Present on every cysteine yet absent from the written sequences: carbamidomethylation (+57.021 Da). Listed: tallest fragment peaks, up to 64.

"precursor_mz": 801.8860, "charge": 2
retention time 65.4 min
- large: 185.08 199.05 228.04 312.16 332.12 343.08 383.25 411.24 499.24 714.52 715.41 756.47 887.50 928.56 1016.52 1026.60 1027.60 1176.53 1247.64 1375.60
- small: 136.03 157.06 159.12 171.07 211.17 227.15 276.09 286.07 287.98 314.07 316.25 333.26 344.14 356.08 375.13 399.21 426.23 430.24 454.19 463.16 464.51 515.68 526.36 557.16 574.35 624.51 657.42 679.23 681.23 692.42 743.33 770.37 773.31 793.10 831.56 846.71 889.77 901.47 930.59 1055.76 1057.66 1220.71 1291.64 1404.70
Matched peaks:
- y(1), 185.08
- y(3), 411.24
- y(4), 526.36
- y(5), 657.42
- y(6), 756.47
- y(7), 887.50
- y(8), 1016.52
- y(9), 1176.53
- y(10), 1247.64
- y(10)^2, 624.51
- y(11), 1375.60
- b(2), 228.04
- b(3), 356.08
- b(2)-NH3, 211.17
- a(4), 399.21
- precursor-H2O^2, 793.10
Putative IDs: {"VQQACEMVMDILR[Label:13C(6)15N(4)]": "confident"}
Molecular formula: C59[13C]6H113N15[15N]4O21S3
Precursor mass error: -1.8 ppm
Intensity explained: 30%
Bond coverage: 10 of 12
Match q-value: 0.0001
Protein: Far upstream element-binding protein 2 (KHSRP, Q92945)
Protein's organism: Homo sapiens
Neutral mass: 1601.757 Da
Order not fixed by the main ion series: V1-Q2

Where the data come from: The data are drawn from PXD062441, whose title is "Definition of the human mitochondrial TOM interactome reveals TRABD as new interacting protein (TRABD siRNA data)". Derived from Homo sapiens. Experimental condition: strain: HEK293 Flp-In T-REx; material: whole cell lysate; medium: SILAC DMEM high glucose with 10% dialyzed FBS; time: 72 h after siRNA transfection; silac mix: TRABD siRNA versus non-targeting siRNA. Proteins were proteolysed with trypsin. Measured on Orbitrap Ascend (HCD). The fragment scans are low resolution (about ±0.5 m/z).